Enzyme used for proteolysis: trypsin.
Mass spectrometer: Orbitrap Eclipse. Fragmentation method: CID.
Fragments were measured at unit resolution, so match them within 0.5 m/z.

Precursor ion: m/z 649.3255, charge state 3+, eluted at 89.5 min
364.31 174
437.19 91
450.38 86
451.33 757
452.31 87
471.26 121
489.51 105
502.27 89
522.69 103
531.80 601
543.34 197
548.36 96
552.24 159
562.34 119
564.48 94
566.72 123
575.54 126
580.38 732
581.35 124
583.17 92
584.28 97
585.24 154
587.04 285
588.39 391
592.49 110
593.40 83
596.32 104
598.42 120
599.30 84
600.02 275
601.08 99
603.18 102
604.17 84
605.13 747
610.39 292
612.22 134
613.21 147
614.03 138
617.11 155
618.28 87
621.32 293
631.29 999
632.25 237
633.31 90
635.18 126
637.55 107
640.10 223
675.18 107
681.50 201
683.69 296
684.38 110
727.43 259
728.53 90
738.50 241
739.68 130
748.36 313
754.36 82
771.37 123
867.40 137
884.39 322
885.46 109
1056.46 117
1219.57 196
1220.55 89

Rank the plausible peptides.
1) NNLENWIGDYFEK[+304.2071] [confident, 99%]

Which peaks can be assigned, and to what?
y1	451.33
y2	580.38
y3	727.43
y3 2+	364.31
y6 2+	531.80
y7 2+	588.39
y8 2+	681.50
y9 2+	738.50
b4	471.26
b5	585.24
b6	771.37
b7	884.39
b9	1056.46
b10	1219.57
b10 2+	610.39
b12 2+	748.36
y2-H2O	562.34
y1 M+1	452.31
y2 M+1	581.35
y3 M+1	728.53
b7 M+1	885.46
b10 M+1	1220.55

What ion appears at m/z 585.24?
The ion observed at m/z 585.24 is b5. It represents the first 5 residues (NNLEN), charge 1+.

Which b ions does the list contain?
b4, b5, b6, b7, b9, b10 and b12.

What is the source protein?
Cytoplasmic dynein 2 heavy chain 1 (DYNC2H1, Q8NCM8), residues 2139 to 2151.

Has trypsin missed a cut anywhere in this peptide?
No missed cleavages.